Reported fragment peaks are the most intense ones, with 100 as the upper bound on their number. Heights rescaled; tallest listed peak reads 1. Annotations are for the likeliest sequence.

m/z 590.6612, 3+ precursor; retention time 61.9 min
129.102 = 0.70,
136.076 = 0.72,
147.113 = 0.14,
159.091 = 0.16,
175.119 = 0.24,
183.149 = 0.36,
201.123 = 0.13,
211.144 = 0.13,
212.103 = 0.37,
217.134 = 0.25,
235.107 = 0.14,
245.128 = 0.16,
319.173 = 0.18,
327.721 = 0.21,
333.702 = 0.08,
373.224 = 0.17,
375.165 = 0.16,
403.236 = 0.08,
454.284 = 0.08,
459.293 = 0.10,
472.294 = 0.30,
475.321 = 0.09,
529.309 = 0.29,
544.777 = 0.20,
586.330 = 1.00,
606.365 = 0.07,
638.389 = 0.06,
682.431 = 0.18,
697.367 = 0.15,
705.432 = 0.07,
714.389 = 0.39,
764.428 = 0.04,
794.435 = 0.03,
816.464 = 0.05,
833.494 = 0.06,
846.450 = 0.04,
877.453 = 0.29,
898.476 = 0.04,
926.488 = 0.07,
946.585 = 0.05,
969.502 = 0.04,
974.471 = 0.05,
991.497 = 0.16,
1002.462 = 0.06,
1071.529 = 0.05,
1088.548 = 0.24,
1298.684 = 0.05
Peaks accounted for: 175.119 (y1 +R); 319.173 (y3 +GS); 529.309 (y5 +PL); 586.330 (y6 +G); 714.389 (y7 +Q); 877.453 (y8 +Y); 991.497 (y9 +N); 1088.548 (y10 +P); 544.777 (y10++); 1298.684 (y12 +PI); 245.128 (b2 +PF); 373.224 (b3 +K); 472.294 (b4 +V); 682.431 (b6 +PI); 697.367 (y7-NH3); 974.471 (y9-NH3); 1071.529 (y10-NH3); 454.284 (b4-H2O); 217.134 (a2); 183.149 (int PI-CO); 211.144 (int PI); 212.103 (int PN); 375.165 (int PNY); 136.076 (Imm-Y)
Likeliest peptide: PFKVPIPNYQGPLGSR - 99%
Chemical formula: C83H128N22O21
Explained intensity: 71%
Cleavages seen: 11 of 15
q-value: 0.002
Residues whose order the peaks leave open: P1-F2, P5-I6, P12-L13, G14-S15

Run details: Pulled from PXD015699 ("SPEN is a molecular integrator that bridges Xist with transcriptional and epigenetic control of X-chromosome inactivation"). This one is from Mus musculus. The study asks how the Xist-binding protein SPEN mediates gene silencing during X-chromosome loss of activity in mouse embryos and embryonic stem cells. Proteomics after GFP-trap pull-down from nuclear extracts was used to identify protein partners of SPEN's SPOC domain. The sample: material: nuclear extract; extract: GFP-trap immunoprecipitate. Cleaved with trypsin. These are HCD spectra acquired on Q Exactive HF-X.